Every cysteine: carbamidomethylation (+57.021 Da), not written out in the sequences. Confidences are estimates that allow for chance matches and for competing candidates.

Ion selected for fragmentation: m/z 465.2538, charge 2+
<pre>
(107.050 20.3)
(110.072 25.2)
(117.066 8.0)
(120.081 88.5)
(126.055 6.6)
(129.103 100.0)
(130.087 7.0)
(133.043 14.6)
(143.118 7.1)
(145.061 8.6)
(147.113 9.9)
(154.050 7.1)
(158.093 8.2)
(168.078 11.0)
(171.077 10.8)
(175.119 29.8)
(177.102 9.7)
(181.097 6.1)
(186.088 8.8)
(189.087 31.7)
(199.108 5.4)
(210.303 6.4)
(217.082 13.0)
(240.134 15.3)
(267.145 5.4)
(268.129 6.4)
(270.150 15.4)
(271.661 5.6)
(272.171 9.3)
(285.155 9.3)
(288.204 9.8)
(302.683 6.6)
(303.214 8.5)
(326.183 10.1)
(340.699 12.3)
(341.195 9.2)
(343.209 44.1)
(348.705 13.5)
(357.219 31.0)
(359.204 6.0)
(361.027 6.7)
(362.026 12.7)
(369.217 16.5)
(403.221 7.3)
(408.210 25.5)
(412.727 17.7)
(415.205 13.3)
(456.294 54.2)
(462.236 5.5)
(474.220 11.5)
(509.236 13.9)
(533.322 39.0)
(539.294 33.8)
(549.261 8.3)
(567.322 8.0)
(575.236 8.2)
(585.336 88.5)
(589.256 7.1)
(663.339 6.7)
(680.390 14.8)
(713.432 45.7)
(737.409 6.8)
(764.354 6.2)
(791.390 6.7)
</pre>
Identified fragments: 175.119: y1 +R; 343.209: y3 +PA; 456.294: y4 +L; 585.336: y5 +E; 713.432: y6 +K; 357.219: y6++; 217.082: b2 +SE; 474.220: b4 +KE; 158.093: y1-NH3; 326.183: y3-NH3; 567.322: y5-H2O; 348.705: y6-NH3++; 189.087: a2
Leading candidate: SEKELPAR (0.99)
Molecular formula: C39H68N12O14
Calculated mass: 928.4978 Da
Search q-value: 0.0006
Source protein: Glutamate synthase (aspB1, Q18C58)
Protein's organism: Clostridioides difficile
Measured neutral mass: 928.493 Da

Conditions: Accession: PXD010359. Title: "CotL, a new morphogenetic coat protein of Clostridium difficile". Sample organism: Clostridioides difficile 630. Sample details: strain: 630; material: spores; extract: total spore proteins, urea 8 M. Cleaved with trypsin. Which instrument and fragmentation? Q Exactive HF and HCD.